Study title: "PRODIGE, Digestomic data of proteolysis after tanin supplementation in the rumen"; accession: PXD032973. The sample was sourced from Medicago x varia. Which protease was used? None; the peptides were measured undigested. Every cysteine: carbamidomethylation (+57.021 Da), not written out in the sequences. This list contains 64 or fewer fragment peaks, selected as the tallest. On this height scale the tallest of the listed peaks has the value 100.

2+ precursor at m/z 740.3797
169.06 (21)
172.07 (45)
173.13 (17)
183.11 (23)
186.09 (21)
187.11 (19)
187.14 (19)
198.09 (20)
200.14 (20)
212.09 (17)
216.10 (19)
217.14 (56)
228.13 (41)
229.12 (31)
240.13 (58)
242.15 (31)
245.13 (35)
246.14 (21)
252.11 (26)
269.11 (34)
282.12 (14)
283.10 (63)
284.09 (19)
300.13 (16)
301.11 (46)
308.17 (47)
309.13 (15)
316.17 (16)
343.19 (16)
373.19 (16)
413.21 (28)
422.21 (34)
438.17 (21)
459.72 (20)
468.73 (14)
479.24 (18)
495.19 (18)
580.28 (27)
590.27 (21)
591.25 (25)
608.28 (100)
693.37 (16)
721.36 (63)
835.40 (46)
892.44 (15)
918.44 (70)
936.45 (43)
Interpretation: LGHNGEINTIQGNL (99%)
Mods: none
Molecular formula: C62H102N20O22
Theoretical neutral mass: 1478.7478 Da
Mass error: -2.0 ppm
Intensity explained: 59%
Protein match: glutamate synthase (ferredoxin) (11415038, Q2HW53)
Neutral mass: 1478.745 Da
Residues whose order the peaks leave open: L1-H3, I10-G12, N13-L14
Ion assignments: 246.14 (y2+); 308.17 (b3+); 422.21 (b4+); 479.24 (b5+); 608.28 (b6+); 721.36 (b7+); 835.40 (b8+); 936.45 (b9+); 468.73 (b9++); 228.13 (y2-H2O+); 229.12 (y2-NH3+); 413.21 (y4-H2O+); 590.27 (b6-H2O+); 591.25 (b6-NH3+); 918.44 (b9-H2O+); 459.72 (b9-H2O++); 580.28 (a6+); 693.37 (a7+); 283.10 (NGE-H2O internal); 300.13 (QGN internal); 301.11 (NGE internal); 309.13 (GHN internal); 343.19 (TIQ internal); 438.17 (HNGE internal)